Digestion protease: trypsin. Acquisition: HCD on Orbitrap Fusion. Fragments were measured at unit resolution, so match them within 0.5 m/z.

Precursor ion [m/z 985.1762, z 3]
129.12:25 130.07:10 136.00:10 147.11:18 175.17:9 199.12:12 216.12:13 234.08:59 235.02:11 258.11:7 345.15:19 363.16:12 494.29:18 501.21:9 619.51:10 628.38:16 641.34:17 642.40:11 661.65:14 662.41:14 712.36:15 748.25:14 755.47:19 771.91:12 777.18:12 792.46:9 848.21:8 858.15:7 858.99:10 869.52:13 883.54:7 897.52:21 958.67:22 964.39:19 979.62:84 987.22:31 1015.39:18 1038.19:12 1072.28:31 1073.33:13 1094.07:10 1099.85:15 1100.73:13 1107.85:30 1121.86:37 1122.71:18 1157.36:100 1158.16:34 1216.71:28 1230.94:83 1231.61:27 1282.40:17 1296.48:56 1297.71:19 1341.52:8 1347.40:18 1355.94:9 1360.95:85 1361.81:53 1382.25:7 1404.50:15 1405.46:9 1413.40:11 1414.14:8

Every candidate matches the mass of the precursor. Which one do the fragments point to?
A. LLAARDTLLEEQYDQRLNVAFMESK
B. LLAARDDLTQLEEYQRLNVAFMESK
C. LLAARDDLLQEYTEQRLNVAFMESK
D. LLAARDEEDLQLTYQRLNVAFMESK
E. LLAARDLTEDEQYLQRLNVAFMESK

Chosen: C (LLAARDDLLQEYTEQRLNVAFMESK). b and y ions that find a matching peak: 17 for A, 19 for B, 23 for C, 17 for D and 19 for E.

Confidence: 0.99
Fragment annotation: 129.12 = y1-H2O+, 136.00 = immonium Y, 147.11 = y1+, 199.12 = a2+, 216.12 = y2-H2O+, 234.08 = y2+, 345.15 = y3-H2O+, 363.16 = y3+, 494.29 = y4+, 641.34 = y5+, 712.36 = y6+, 748.25 = b19+++, 755.47 = b7+, 777.18 = y13++, 958.67 = b16++, 979.62 = prec-H2O+++, 987.22 = y16++, 1015.39 = b17++, 1072.28 = b18++, 1121.86 = b19++, 1157.36 = b20++, 1230.94 = b21++, 1296.48 = b22++, 1360.95 = b23++, 1404.50 = b24++